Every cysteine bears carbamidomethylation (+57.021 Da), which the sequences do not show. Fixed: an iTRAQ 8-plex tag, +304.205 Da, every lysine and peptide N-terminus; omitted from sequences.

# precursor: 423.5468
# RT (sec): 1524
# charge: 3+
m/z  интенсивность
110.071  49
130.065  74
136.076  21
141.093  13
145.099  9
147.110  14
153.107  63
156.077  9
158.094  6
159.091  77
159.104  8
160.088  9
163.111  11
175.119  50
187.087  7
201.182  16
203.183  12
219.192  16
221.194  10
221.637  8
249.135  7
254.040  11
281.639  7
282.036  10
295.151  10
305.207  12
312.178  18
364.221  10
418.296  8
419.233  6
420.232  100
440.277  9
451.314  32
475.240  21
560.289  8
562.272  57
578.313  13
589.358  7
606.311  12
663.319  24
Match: DWTSYHR
ID confidence: confident
Modified residues: only the fixed ones
Formula: C50[13C]7H81N16[15N]O16
Monoisotopic mass: 1267.6252 Da
Precursor mass error: -5.2 ppm
Cleavages seen: 5 of 6
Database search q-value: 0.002
Protein match: Zinc carboxypeptidase A 1 (C7M84_024972, A0A423TZK7)
Position in protein: 118-124
Organism: Penaeus vannamei
Observed mass: 1267.619 Da
Stretches of unproven order: D1-W2
Fragment annotation:
mz,ion
110.071,imm H
136.076,imm Y
158.094,y1-17
159.091,imm W
175.119,y1
281.639,y4^2
295.151,y2-17
312.178,y2
475.240,y3
562.272,y4
606.311,b2
663.319,y5

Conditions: The biological material was derived from Penaeus vannamei. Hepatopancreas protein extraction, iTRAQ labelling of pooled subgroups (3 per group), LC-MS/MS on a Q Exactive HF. The sample: material: hepatopancreas; treatment: white spot syndrome virus infection; time: 12 h post infection. Protease for the digest: trypsin. Instrument of acquisition: Q Exactive HF.